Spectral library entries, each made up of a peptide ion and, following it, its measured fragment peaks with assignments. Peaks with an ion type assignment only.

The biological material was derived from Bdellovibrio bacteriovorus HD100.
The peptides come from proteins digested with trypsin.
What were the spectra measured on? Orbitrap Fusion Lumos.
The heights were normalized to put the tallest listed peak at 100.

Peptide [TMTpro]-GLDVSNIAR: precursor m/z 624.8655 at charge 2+
305.215=3 [whole tag]
342.214=4 [y3-NH3+]
359.239=5 [y3+]
362.237=8 [b1+]
456.255=6 [y4-NH3+]
473.283=7 [y4+]
475.321=6 [b2+]
560.314=7 [y5+]
590.346=48 [b3+]
659.382=100 [y6+]
689.412=14 [b4+]
757.385=4 [y7-NH3+]
758.433=7 [b5-H2O+]
774.415=9 [y7+]
776.450=9 [b5+]
872.477=5 [b6-H2O+]
887.493=5 [y8+]
890.489=35 [b6+]
ID confidence: 0.99

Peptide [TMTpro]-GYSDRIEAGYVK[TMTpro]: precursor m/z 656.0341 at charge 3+
305.214=31 [whole tag]
362.236=17 [b1+]
442.231=27 [b5++]
451.319=100 [y1+]
525.297=15 [b2+]
550.385=36 [y2+]
563.296=39 [b7++]
620.370=51 [y8++]
708.857=40 [b10++]
713.448=17 [y3+]
727.356=48 [b4+]
758.393=25 [b11++]
770.472=34 [y4+]
841.511=39 [y5+]
866.429=49 [b5-NH3+]
1083.635=17 [y7+]
1388.717=11 [a10+]
1416.705=13 [b10+]
1487.774=19 [a11+]
1515.767=12 [b11+]
ID confidence: 0.99

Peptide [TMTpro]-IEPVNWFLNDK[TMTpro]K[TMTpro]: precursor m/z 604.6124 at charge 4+
159.091=45 [immonium W]
230.077=9 [internal ND]
305.214=16 [whole tag]
390.303=6 [a1+]
418.299=35 [b1+]
442.314=20 [y2++]
451.320=78 [y1+]
499.828=19 [y3++]
547.342=100 [b2+]
556.849=58 [y4++]
613.392=63 [y5++]
686.926=39 [y6++]
715.467=6 [a4+]
743.461=29 [b4+]
779.967=7 [y7++]
857.504=68 [b5+]
1043.581=9 [b6+]
ID confidence: 0.99

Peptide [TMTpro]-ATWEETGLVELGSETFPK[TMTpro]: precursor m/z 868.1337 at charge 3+
217.081=1 [internal SE]
229.117=5 [internal VE]
259.092=1 [internal EE]
272.159=2 [internal TGL]
274.689=5 [y2++]
305.213=3 [whole tag]
376.250=5 [b1+]
399.222=2 [internal GLVE]
451.318=12 [y1+]
477.298=7 [b2+]
548.371=100 [y2+]
645.366=1 [b3-H2O+]
663.375=9 [b3+]
695.439=14 [y3+]
764.424=2 [a4+]
792.418=16 [b4+]
796.488=12 [y4+]
907.519=1 [y5-H2O+]
921.460=14 [b5+]
925.532=2 [y5+]
1012.566=3 [y6+]
1022.507=9 [b6+]
1061.523=4 [b7-H2O+]
1069.581=7 [y7+]
1079.530=31 [b7+]
1164.620=3 [a8+]
1174.603=1 [b8-H2O+]
1182.670=1 [y8+]
1192.614=19 [b8+]
1291.682=9 [b9+]
1311.710=1 [y9+]
1420.722=7 [b10+]
1533.812=1 [b11+]
1534.809=1 [b11+ M+1]
ID confidence: 0.99